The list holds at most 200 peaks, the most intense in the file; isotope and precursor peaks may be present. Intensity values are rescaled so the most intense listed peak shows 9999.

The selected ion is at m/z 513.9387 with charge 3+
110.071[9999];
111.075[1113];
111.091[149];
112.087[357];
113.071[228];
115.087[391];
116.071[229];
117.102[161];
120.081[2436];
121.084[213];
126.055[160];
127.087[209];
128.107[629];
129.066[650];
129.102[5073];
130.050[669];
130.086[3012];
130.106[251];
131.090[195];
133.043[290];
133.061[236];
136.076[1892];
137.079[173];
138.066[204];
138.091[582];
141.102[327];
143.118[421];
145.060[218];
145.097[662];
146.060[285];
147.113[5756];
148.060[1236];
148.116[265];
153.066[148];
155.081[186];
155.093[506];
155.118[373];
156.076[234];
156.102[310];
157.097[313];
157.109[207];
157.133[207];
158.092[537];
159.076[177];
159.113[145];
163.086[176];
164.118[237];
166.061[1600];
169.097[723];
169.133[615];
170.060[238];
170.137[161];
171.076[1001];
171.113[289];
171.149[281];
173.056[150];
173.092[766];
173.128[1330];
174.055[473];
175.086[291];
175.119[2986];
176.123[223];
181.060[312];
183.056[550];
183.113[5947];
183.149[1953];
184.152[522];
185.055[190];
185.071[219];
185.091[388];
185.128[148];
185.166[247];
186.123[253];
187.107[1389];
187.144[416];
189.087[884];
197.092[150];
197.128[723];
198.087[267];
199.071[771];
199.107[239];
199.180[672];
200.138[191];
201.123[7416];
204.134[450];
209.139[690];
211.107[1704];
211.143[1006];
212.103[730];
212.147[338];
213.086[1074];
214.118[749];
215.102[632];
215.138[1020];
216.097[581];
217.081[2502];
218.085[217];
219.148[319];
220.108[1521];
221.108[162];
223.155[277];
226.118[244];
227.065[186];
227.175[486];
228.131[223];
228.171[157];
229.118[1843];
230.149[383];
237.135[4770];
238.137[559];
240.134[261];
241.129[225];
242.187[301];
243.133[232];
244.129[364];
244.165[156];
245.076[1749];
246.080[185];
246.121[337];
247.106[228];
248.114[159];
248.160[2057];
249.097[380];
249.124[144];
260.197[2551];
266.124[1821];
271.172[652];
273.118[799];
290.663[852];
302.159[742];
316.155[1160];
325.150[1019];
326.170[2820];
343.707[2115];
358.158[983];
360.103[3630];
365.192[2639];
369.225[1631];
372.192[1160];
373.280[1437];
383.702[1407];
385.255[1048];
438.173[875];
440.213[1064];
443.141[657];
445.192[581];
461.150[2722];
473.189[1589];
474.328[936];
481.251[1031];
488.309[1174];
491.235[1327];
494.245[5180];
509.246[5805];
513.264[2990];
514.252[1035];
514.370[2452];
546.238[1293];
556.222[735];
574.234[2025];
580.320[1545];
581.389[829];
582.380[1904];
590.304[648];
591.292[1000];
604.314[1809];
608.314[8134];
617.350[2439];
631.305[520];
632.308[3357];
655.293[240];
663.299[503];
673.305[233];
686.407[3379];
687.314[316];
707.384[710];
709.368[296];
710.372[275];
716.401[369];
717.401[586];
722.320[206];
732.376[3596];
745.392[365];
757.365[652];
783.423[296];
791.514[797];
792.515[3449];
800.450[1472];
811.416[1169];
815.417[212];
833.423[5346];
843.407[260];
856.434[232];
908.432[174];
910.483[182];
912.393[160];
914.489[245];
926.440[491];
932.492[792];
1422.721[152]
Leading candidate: VHQSGVVTDEDLIK, probability 0.99
Calculated mass: 1538.7940 Da
Matched intensity: 39%
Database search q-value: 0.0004
Neutral mass: 1538.794 Da
Interpreted peaks: 110.071 is imm. H, 111.075 is imm. H isotope, 129.102 is y1-18, 130.086 is y1-17, 130.106 is y1-18 isotope, 131.090 is y1-17 isotope, 147.113 is y1, 148.116 is y1 isotope, 187.144 is y3(2+), 209.139 is a2, 226.118 is internal SGV-18, 237.135 is b2, 238.137 is b2 isotope, 242.187 is y2-18, 244.129 is internal SGV, 246.121 is b5-18(2+), 260.197 is y2, 273.118 is internal QSG, 358.158 is internal EDL, 360.103 is internal DED, 365.192 is b3, 373.280 is y3, 445.192 is internal VTDE, 461.150 is internal TDED, 473.189 is internal DEDL, 481.251 is a5, 488.309 is y4, 491.235 is b5-18, 509.246 is b5, 580.320 is a6, 590.304 is b6-18, 591.292 is b6-17, 608.314 is b6, 617.350 is y5, 707.384 is b7, 732.376 is y6, 815.417 is y7-18, 833.423 is y7, 914.489 is y8-18, 932.492 is y8, 1422.721 is y13-18

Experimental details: Organisms in this study: Spodoptera frugiperda and Trichoplusia ni. The sample: strain: Sf21; material: cells; extract: tryptic peptides, high pH reversed-phase prefractionated; method: MaxQuant Andromeda peak list, HCD FTMS. Digestion enzyme: trypsin. Peaks come from MaxQuant's processed lists, in which most multiply charged fragments are given as 1+.